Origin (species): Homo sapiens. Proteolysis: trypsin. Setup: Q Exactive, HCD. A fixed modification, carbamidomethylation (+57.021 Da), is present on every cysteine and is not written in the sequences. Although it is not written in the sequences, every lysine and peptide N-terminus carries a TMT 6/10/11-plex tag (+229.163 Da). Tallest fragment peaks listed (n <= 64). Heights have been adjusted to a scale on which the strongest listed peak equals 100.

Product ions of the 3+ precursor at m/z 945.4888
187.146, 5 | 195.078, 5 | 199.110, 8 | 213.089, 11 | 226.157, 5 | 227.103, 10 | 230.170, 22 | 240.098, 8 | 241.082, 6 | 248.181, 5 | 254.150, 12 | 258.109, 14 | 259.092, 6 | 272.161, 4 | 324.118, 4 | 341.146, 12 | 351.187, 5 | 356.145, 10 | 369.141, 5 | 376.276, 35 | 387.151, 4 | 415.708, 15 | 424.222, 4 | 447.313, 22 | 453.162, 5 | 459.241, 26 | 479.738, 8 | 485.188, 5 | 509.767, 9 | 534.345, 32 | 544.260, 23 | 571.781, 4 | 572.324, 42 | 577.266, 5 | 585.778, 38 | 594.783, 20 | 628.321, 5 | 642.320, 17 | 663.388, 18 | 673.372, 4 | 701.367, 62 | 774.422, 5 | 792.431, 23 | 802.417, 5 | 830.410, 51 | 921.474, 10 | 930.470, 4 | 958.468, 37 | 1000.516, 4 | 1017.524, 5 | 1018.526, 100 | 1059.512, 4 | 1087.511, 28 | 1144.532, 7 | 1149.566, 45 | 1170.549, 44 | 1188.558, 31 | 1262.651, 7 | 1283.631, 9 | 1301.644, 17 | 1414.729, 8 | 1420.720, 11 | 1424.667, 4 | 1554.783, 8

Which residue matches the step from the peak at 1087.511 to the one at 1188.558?
The spacing comes out at 101.047. That corresponds to threonine (T), residue mass 101.048.

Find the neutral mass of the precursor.
The m/z less the proton mass (1.00728), all multiplied by 3, is 2833.445 Da.

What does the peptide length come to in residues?
The peptide is 21 residues long.

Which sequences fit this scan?
NDIEEQETLLGTIMPEEESAK
Certainty: very high, 99%

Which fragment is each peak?
376.28 [y1], 447.31 [y2], 534.35 [y3], 663.39 [y4], 792.43 [y5], 921.47 [y6], 1018.53 [y7], 509.77 [y7++], 1149.57 [y8], 1262.65 [y9], 1420.72 [y11], 459.24 [b2], 572.32 [b3], 701.37 [b4], 830.41 [b5], 958.47 [b6], 1087.51 [b7], 1188.56 [b8], 1301.64 [b9], 1414.73 [b10], 774.42 [y5-H2O], 1000.52 [y7-H2O], 1170.55 [b8-H2O], 1283.63 [b9-H2O], 1554.78 [b12-H2O], 673.37 [a4], 802.42 [a5], 930.47 [a6], 1059.51 [a7], 199.11 [internal PE-CO], 227.10 [internal PE], 240.10 [internal EQ-H2O], 241.08 [internal EE-H2O], 254.15 [internal LGT-H2O], 258.11 [internal EQ], 259.09 [internal EE], 272.16 [internal LGT], 356.15 [internal PEE], 369.14 [internal EEQ-H2O], 387.15 [internal EEQ], 485.19 [internal PEEE], 230.17 [tag ion]